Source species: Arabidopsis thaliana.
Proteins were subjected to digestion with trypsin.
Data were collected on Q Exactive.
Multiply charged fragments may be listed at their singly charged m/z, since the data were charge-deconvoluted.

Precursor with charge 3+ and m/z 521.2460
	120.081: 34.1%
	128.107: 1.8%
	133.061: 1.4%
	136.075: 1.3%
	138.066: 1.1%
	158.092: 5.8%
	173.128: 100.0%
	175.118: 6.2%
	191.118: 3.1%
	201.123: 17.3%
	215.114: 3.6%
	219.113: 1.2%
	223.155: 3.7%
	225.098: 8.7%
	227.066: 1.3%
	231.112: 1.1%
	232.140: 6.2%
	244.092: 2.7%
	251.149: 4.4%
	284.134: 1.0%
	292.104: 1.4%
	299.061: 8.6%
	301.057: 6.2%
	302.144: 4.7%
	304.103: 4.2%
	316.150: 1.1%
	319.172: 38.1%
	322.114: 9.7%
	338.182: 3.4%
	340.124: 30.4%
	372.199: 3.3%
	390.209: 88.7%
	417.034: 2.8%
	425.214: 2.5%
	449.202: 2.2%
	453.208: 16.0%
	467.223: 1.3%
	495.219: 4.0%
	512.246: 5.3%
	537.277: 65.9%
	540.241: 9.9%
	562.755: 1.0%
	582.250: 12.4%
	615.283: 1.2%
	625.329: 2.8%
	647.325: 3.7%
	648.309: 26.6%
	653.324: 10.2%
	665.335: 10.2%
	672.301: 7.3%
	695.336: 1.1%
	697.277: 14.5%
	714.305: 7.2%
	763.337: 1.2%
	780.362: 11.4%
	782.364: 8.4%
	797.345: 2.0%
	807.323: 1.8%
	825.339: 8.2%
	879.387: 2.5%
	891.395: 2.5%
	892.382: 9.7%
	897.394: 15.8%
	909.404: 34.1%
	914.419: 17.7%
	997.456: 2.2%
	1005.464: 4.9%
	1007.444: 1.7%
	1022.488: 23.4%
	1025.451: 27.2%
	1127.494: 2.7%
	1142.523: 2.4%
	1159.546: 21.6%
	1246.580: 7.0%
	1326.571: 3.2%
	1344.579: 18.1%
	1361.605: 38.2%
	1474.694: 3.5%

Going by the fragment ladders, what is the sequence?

Precursor m/z 521.2460, charge 3+, neutral mass 1560.716 Da.

The y ions, taken from the C-terminus, build up from water plus a proton (19.018):
y1 175.118: +156.100 = R
y2 232.140: +57.022 = G
y3 319.172: +87.032 = S
y4 390.209: +71.037 = A
y5 537.277: +147.068 = F
y6 665.335: +128.058 = Q
y7 780.362: +115.027 = D
y8 909.404: +129.042 = E
y9 1022.488: +113.084 = L/I
y10 1159.546: +137.058 = H
y11 1246.580: +87.034 = S
y12 1361.605: +115.025 = D
y13 1474.694: +113.089 = L/I
Step from the final y ion to the whole peptide (MH+): 87.03 = S

b ions: N-terminus first, starting mass one proton (1.007):
b2 201.123: +200.116 = possibly L/I + S, or T + V (order not shown)
b3 316.150: +115.027 = D
b5 540.241: +224.091 = possibly H + S (order not shown)
b6 653.324: +113.083 = L/I
b7 782.364: +129.040 = E
b8 897.394: +115.030 = D
b9 1025.451: +128.057 = Q

We match the spectrum to SLDSHIEDQFASGR, calculated mass 1560.717 Da. Telling L from I takes more than these masses.

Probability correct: 0.99
Peak assignments:
120.081 imm F
158.092 y1-NH3
173.128 a2
175.118 y1
191.118 internal-FA-CO
201.123 b2
215.114 y2-NH3
219.113 internal-FA
223.155 internal-HI-CO
225.098 internal-SH
232.140 y2
244.092 internal-DQ
251.149 internal-HI
302.144 y3-NH3
316.150 b3
319.172 y3
322.114 internal-DSH-H2O
338.182 internal-SHI
340.124 internal-DSH
372.199 y4-H2O
390.209 y4
449.202 b8 2+
453.208 internal-LDSH
467.223 internal-SHIE
495.219 internal-HIED
512.246 a5
537.277 y5
540.241 b5
615.283 y11-NH3 2+
625.329 a6
647.325 y6-H2O
648.309 y6-NH3
653.324 b6
665.335 y6
672.301 y12-H2O 2+
763.337 y7-NH3
780.362 y7
782.364 b7
879.387 b8-H2O
891.395 y8-H2O
892.382 y8-NH3
897.394 b8
909.404 y8
997.456 a9
1005.464 y9-NH3
1007.444 b9-H2O
1022.488 y9
1025.451 b9
1142.523 y10-NH3
1159.546 y10
1246.580 y11
1344.579 y12-NH3
1361.605 y12
1474.694 y13